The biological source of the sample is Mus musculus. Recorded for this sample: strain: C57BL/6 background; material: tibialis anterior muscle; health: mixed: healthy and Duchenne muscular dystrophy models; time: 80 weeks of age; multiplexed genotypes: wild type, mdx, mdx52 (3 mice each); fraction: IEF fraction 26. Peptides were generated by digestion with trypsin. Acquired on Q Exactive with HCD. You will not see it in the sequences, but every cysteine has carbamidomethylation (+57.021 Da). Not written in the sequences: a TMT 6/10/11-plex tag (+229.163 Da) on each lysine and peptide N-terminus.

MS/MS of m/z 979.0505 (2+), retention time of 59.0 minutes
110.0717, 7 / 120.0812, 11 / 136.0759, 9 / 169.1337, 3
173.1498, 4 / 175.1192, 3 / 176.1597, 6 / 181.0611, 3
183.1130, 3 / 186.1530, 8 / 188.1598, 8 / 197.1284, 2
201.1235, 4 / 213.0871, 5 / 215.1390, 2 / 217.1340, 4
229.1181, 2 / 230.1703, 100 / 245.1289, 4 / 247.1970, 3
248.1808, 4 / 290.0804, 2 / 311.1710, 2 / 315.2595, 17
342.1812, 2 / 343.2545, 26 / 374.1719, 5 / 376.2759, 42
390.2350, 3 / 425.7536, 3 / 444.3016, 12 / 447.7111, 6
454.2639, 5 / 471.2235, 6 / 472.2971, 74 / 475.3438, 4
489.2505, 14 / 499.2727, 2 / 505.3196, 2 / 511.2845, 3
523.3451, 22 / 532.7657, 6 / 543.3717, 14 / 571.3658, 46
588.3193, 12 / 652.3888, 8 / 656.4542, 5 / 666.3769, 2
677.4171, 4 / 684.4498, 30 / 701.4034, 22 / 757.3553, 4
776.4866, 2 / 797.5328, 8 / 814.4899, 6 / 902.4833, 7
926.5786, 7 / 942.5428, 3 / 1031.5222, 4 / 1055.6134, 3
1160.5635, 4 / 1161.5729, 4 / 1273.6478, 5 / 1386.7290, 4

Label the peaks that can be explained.
y1+ +K (376.28), y2+ +F (523.35), y3+ +E (652.39), y5+ +SY (902.48), y6+ +E (1031.52), y7+ +E (1160.56), y8+ +I (1273.65), y9+ +I (1386.73), b1+ +L (343.25), b2+ +E (472.30), b3+ +V (571.37), b4+ +I (684.45), b5+ +I (797.53), b6+ +E (926.58), b7+ +E (1055.61), a1+ (315.26), a2+ (444.30), a3+ (543.37), a4+ (656.45), internal EV-CO (201.12), internal EV (229.12), imm F (120.08), imm Y (136.08), cleaved tag (230.17), y7+ isotope (1161.57)

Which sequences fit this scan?
LEVIIEESYEFK (almost certain, 99%)

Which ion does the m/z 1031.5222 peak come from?
The peak at m/z 1031.5222 is y6+: the last 6 residues (ESYEFK), charge 1+.

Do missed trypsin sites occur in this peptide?
None.

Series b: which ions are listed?
b1, b2, b3, b4, b5, b6 and b7.